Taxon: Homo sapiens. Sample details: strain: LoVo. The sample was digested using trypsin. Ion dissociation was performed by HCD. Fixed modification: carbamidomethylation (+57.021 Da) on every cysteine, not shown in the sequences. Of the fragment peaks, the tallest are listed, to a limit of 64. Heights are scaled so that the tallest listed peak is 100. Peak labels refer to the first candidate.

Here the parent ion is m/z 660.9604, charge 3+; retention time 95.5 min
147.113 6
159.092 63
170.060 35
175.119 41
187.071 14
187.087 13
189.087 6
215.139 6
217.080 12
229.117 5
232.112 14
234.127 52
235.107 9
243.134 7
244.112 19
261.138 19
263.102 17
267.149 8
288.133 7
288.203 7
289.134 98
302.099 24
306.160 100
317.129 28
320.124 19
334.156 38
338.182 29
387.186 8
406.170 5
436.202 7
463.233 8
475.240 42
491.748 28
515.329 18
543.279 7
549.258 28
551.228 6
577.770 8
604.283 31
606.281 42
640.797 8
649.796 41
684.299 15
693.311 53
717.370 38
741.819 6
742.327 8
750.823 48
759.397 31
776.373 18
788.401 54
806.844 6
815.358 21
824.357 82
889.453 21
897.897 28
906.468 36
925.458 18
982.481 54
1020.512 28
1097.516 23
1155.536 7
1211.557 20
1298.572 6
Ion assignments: 175.119 (y1 +R); 338.182 (y2 +Y); 475.240 (y3 +H); 604.283 (y4 +E); 717.370 (y5 +L); 788.401 (y6 +A); 925.458 (y7 +H); 463.233 (y7++); 982.481 (y8 +G); 491.748 (y8++); 1097.516 (y9 +N[Deamidated]); 549.258 (y9++); 577.770 (y10++ +G); 1211.557 (y11 +G); 606.281 (y11++); 1298.572 (y12 +S); 649.796 (y12++); 693.311 (y13++ +S); 750.823 (y14++ +D); 824.357 (y15++ +F); 897.897 (y16++ +F); 334.156 (b2 +WF); 640.797 (y12-H2O++); 684.299 (y13-H2O++); 741.819 (y14-H2O++); 815.358 (y15-H2O++); 306.160 (a2); 215.139 (int LE-CO); 235.107 (int FD-CO); 243.134 (int LE); 263.102 (int FD); 159.092 (imm(W)); 742.327 (y14-H2O++ 13C)
Proposed sequence: WFFDSSGGN[Deamidated]GHALEHYR (confidence 0.99)
Calculated mass: 1979.8551 Da | Matched intensity: 64% | Protein: Ubiquitin carboxyl-terminal hydrolase 13 (USP13, Q92995) | Protein's organism: Homo sapiens | Order taken from the database: none